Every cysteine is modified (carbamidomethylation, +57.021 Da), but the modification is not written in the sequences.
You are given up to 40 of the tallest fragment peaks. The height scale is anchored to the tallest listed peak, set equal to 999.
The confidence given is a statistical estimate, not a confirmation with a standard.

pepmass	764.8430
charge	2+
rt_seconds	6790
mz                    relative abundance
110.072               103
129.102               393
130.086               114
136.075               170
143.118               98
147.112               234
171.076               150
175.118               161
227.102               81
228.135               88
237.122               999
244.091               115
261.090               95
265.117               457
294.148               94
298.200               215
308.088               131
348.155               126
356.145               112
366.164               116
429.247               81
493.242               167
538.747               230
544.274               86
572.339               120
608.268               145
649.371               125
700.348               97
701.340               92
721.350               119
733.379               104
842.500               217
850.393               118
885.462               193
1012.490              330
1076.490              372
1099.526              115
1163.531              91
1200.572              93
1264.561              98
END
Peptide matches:
- TYTSPEEIDAQM(ox)K [99%]
Modified residues: oxidation on M12 | Chemical formula: C64H101N15O26S | Error: -3.2 ppm | From protein: Pdgfa associated protein 1 (pdap1b, Q7ZV53)
Ions assigned:
237.122  a2
265.117  b2
129.102  y1-18
1076.490  y9
1012.490  y9-64
147.112  y1
538.747  y9^2
136.075  Imm-Y
493.242  y4
608.268  y5
348.155  b3-18
721.350  y6
850.393  y7
366.164  b3
1099.526  y10-64
130.086  y1-17
356.145  internal-PEE
1264.561  y11
294.148  y2
1200.572  y11-64
227.102  internal-PE

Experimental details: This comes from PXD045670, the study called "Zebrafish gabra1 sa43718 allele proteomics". organism=Danio rerio. Recorded for this sample: material: whole brain homogenate. Proteolysis: trypsin. Note that the instrument was Q Exactive.